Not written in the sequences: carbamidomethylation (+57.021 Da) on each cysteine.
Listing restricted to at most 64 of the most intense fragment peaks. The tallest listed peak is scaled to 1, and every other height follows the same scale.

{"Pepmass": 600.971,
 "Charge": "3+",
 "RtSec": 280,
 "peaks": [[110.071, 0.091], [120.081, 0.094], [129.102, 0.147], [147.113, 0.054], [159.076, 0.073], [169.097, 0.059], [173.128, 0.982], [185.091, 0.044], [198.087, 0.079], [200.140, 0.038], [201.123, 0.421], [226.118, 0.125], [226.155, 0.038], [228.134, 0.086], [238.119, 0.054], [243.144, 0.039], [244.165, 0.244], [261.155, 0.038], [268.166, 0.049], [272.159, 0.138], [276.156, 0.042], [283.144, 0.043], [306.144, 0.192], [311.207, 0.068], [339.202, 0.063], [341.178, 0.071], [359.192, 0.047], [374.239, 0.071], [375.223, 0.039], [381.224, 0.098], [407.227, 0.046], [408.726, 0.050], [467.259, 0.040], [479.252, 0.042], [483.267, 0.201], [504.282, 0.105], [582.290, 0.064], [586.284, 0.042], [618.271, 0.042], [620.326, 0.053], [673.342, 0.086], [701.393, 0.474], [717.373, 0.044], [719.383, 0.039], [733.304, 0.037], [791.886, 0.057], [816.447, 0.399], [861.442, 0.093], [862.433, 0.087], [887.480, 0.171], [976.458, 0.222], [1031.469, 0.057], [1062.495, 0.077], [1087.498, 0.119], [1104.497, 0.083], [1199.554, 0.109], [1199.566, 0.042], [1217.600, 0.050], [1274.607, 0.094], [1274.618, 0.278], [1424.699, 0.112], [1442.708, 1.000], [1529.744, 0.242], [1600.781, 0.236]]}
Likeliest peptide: SLASPAGLQDGSAQHHPK
Probability: 99%
Elemental formula: C76H121N25O26
Intensity explained: 61%
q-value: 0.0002
Matched peaks:
110.07,imm(H)
129.10,y1-H2O
147.11,y1
159.08,AS internal
169.10,PA internal
173.13,a2
185.09,SP internal
201.12,b2
226.12,PAG internal
226.16,y2-H2O
244.17,y2
272.16,b3
339.20,PAGL internal
341.18,b4-H2O
359.19,b4
381.22,y3
467.26,PAGLQ internal
582.29,PAGLQD internal
717.37,y6
791.89,y16-H2O²⁺
976.46,y9
1087.50,y10-NH3
1217.60,y11
1274.62,y12
1424.70,y14-H2O
1442.71,y14
1529.74,y15
1600.78,y16

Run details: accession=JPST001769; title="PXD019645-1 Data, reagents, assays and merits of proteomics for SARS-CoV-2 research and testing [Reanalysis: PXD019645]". The sample was digested using trypsin. Measurements were performed with Orbitrap Fusion Lumos as the instrument.